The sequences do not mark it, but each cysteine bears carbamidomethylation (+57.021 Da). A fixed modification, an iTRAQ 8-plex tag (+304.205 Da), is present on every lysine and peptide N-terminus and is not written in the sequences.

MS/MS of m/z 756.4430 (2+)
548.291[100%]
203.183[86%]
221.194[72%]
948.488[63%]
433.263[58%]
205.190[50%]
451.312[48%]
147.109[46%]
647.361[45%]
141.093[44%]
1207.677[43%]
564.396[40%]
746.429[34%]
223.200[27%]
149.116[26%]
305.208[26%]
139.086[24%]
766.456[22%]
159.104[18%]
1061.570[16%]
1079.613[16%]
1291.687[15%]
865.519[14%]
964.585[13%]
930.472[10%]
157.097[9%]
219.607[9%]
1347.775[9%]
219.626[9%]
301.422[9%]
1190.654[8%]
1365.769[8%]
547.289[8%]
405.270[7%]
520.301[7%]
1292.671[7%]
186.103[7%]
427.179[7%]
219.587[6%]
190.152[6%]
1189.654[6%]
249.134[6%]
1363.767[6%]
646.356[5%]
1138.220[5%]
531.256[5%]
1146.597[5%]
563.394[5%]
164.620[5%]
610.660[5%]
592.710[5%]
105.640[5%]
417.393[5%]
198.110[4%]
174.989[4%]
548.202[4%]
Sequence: QDVVSDIK
Chance of being right: 99%
PTMs: only the fixed ones | Monoisotopic mass: 1510.8816 Da | Mass error: -6.7 ppm | Bonds covered: 6 of 7 | Observed mass: 1510.871 Da | Termini: one end was not made by the enzyme | Order not shown by the fragments: S5-D6
Interpreted peaks:
548.291[100%] <b2>
203.183[86%] <unknown>
221.194[72%] <unknown>
948.488[63%] <b6>
433.263[58%] <b1>
205.190[50%] <unknown>
451.312[48%] <y1>
147.109[46%] <unknown>
647.361[45%] <b3>
141.093[44%] <unknown>
1207.677[43%] <unknown>
564.396[40%] <y2>
746.429[34%] <b4>
223.200[27%] <unknown>
149.116[26%] <unknown>
305.208[26%] <cleaved tag>
139.086[24%] <unknown>
766.456[22%] <y4>
159.104[18%] <unknown>
1061.570[16%] <b7>
1079.613[16%] <y7>
1291.687[15%] <unknown>
865.519[14%] <y5>
964.585[13%] <y6>
930.472[10%] <b6-H2O>
157.097[9%] <unknown>
219.607[9%] <unknown>
1347.775[9%] <unknown>
219.626[9%] <unknown>
301.422[9%] <unknown>
1190.654[8%] <unknown>
1365.769[8%] <unknown>
547.289[8%] <unknown>
405.270[7%] <a1>
520.301[7%] <a2>
1292.671[7%] <unknown>
186.103[7%] <unknown>
427.179[7%] <unknown>
219.587[6%] <unknown>
190.152[6%] <unknown>
1189.654[6%] <unknown>
249.134[6%] <unknown>
1363.767[6%] <unknown>
646.356[5%] <unknown>
1138.220[5%] <unknown>
531.256[5%] <unknown>
1146.597[5%] <unknown>
563.394[5%] <unknown>
164.620[5%] <unknown>
610.660[5%] <unknown>
592.710[5%] <unknown>
105.640[5%] <unknown>
417.393[5%] <unknown>
198.110[4%] <unknown>
174.989[4%] <unknown>
548.202[4%] <unknown>

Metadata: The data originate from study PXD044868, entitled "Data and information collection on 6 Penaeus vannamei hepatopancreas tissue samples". Sample source (organism): Penaeus vannamei. Experimental condition: material: hepatopancreas; treatment: white spot syndrome virus infection; time: 12 h post infection. The peptides come from proteins digested with trypsin. Spectra from Q Exactive HF.